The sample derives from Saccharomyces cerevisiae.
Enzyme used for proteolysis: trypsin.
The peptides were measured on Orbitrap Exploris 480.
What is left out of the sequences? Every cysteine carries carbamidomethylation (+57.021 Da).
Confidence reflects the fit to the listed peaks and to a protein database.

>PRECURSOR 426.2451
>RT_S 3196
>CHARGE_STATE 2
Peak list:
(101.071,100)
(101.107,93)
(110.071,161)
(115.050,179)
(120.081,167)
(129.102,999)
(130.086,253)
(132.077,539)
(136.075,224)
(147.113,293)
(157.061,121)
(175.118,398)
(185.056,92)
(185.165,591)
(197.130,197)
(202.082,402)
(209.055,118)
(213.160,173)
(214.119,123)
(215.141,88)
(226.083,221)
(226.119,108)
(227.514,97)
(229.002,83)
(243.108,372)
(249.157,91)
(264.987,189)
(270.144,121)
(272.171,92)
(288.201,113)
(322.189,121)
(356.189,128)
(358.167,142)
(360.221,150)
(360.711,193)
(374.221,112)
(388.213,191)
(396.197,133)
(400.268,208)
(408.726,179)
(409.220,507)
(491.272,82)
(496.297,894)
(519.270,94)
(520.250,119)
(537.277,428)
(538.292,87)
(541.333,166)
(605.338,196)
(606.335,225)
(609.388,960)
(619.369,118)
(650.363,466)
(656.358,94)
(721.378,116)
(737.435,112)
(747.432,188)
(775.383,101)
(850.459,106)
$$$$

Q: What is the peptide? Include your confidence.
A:
1. NQLAHLR 95%

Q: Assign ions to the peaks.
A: 175.12 y1; 288.20 y2; 496.30 y4; 609.39 y5; 737.44 y6; 243.11 b2; 356.19 b3; 360.71 y6-NH3(2+); 226.08 b2-NH3; 409.22 b4-H2O; 322.19 LAH internal; 101.07 imm. Q; 110.07 imm. H

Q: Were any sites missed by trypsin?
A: Missed cleavages: none.

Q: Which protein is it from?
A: Cytochrome b translational activator protein CBS1, mitochondrial (CBS1, P14066), residues 157 to 163.

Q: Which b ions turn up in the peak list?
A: b2 and b3.